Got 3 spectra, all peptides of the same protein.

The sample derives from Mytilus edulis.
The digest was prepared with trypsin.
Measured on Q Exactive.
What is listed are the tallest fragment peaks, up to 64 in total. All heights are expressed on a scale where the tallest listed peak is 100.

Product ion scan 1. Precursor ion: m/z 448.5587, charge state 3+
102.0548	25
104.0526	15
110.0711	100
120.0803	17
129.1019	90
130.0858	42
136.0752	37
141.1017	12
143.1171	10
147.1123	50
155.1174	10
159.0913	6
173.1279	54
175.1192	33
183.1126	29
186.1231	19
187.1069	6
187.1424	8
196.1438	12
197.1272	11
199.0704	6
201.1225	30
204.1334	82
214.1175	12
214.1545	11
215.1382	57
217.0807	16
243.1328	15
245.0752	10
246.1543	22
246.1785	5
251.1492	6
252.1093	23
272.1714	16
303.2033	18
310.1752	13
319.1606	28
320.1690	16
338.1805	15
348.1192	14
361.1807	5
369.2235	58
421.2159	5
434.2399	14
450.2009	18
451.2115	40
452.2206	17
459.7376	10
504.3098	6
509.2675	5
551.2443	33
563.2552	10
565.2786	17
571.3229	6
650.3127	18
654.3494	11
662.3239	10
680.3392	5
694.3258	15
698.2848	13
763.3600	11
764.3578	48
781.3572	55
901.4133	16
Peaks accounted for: 147.1123 y1 +K, 204.1334 y2 +G, 319.1606 y3 +D, 450.2009 y4 +M, 551.2443 y5 +T, 650.3127 y6 +V, 764.3578 y7 +N, 901.4133 y8 +H, 451.2115 y8^2, 243.1328 b2 +LE, 129.1019 y1-18, 130.0858 y1-17, 186.1231 y2-18, 187.1069 y2-17, 215.1382 a2, 320.1690 internal SIH-18, 338.1805 internal SIH, 348.1192 internal TMD, 452.2206 internal SIHN, 102.0548 imm(E), 104.0526 imm(M), 110.0711 imm(H)
Suggested sequence: LESIHNVTMDGK
Match probability: 0.99

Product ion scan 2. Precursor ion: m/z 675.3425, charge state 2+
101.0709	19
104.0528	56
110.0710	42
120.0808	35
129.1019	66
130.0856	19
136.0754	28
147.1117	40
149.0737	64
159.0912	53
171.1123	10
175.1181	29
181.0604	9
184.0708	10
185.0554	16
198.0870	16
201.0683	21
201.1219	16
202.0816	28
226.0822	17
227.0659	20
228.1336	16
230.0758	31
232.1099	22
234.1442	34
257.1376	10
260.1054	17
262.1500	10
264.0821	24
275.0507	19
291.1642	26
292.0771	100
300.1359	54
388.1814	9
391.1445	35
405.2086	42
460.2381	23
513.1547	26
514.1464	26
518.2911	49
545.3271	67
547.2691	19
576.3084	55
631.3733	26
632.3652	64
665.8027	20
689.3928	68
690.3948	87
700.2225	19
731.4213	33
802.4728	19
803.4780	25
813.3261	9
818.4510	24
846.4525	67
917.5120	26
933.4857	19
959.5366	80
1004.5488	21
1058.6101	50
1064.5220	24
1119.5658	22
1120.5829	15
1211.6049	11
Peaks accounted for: 147.1117 y1 +K, 545.3271 y5, 632.3652 y6 +S, 731.4213 y7 +V, 846.4525 y8 +D, 959.5366 y9 +L, 1058.6101 y10 +V, 292.0771 b2 +MC(+57.02), 391.1445 b3 +V, 129.1019 y1-18, 130.0856 y1-17, 264.0821 a2, 104.0528 imm(M)
Suggested sequence: MC(+57.02)VLDVSPTSLK
Match probability: 0.99
Apparently also in the isolation window: QDGDDWILNGSK (2+, m/z 674.31): 234.1442 y2, 291.1642 y3, 405.2086 y4, 518.2911 y5, 631.3733 y6

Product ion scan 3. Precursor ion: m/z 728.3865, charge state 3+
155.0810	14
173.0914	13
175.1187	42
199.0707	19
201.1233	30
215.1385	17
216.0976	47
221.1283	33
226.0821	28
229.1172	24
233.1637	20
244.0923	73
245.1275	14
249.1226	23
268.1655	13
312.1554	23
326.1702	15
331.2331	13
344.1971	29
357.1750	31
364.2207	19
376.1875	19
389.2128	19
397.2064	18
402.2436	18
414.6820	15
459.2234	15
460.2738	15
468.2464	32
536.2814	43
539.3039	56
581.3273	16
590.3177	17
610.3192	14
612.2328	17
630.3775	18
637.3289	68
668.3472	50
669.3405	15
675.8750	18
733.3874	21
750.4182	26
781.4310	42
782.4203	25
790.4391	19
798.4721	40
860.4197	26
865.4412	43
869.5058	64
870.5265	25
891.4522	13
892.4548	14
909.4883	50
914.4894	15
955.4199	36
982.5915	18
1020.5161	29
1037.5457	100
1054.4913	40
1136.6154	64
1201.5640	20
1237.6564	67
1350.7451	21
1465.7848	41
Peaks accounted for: 331.2331 y3 +ALK, 460.2738 y4 +E, 630.3775 y6 +GI, 364.2207 y7^2 +P, 798.4721 y8 +A, 869.5058 y9 +A, 982.5915 y10 +I, 173.0914 b2 +TA, 612.2328 b5 +EYM(+15.99), 955.4199 b8 +PFV, 1054.4913 b9 +V, 1201.5640 b10 +F, 155.0810 b2-18
Suggested sequence: TAEYM(+15.99)PFVVFIAAPGIEALK
Match probability: 0.99

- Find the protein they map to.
  MAGUK p55 subfamily member 6,MAGUK p55 subfamily member 2 (MEDL_13447, A0A8S3QQ05).

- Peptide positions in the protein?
  LESIHNVTMDGK (438-449), MCVLDVSPTSLK (450-461), TAEYMPFVVFIAAPGIEALK (465-484).

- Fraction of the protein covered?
  The protein has 569 residues and they cover 44 of them (8%).